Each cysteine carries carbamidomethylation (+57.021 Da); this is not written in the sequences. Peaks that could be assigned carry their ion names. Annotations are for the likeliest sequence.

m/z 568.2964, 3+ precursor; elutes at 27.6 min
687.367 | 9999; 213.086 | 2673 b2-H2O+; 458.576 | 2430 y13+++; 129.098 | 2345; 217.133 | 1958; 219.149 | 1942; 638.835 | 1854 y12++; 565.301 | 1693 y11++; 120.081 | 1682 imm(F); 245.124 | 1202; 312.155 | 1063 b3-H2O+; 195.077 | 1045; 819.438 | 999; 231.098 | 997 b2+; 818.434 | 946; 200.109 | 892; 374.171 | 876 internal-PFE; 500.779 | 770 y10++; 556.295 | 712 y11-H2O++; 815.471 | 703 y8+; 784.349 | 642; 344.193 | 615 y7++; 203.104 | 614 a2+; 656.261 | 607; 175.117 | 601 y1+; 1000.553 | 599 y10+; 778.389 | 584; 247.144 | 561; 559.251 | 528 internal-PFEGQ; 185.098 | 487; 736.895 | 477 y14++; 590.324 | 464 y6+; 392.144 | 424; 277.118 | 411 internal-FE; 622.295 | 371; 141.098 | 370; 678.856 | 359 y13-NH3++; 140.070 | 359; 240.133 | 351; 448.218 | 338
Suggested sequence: ETVPFEGQKPGTSGLR, probability 99%
Modified residues: none | Formula: C74H119N21O25 | Calculated monoisotopic mass: 1701.8686 Da | Mass error: -0.7 ppm | Intensity explained: 43% | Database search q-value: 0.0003 | Observed mass: 1701.867 Da | Order not shown by the fragments: E1-T2, G7-Q8, G11-L15

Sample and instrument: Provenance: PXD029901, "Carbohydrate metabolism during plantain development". Sample source (organism): Musa AAB Group. The sample: material: fruit pulp; extract: phenol extraction, ammonium acetate precipitation, tryptic digest. Protease used: trypsin. The peptides were measured on Q Exactive.